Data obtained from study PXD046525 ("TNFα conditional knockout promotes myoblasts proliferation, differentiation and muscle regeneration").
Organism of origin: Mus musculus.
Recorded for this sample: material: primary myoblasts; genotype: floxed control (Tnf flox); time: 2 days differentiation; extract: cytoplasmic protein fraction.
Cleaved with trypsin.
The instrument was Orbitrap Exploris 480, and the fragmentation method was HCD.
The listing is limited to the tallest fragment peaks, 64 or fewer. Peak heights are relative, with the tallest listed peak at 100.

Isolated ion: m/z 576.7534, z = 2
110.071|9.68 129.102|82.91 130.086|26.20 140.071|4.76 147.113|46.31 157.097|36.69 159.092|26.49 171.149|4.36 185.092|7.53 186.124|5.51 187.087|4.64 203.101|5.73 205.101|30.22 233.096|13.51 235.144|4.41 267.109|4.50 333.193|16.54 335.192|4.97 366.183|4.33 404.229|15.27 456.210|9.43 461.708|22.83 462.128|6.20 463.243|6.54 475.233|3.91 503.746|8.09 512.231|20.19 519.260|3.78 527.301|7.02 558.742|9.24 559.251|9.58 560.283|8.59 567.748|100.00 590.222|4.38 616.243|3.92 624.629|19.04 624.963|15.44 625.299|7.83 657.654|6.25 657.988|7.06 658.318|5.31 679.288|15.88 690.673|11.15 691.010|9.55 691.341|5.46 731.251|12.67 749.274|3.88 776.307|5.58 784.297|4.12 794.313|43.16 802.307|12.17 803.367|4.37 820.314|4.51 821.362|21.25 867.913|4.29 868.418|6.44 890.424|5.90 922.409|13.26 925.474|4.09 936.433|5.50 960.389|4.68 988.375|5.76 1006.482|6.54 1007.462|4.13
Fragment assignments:
y1 +K: 147.11
y2 +W: 333.19
y3 +A: 404.23
y4 +D: 519.26
y5 +C(cam): 679.29
y6 +D: 794.31
y7 +K: 922.41
y7^2+: 461.71
y8^2+ +T: 512.23
b6: 749.27
b7 +A: 820.31
y1-H2O: 129.10
y1-NH3: 130.09
y6-H2O: 776.31
b4-H2O: 456.21
b5-H2O: 616.24
b7-H2O: 802.31
b8-H2O: 988.38
a2: 203.10
p-H2O^2+: 567.75
internal DC(cam)DA: 462.13
imm. W: 159.09
Call: ETKDC(cam)DAWK (prob. 99%)
Modified residues: carbamidomethylation on C5 | Formula: C48H73N13O18S | Cleavages seen: 8 of 8 | Observed mass: 1151.492 Da | Order not shown by the fragments: none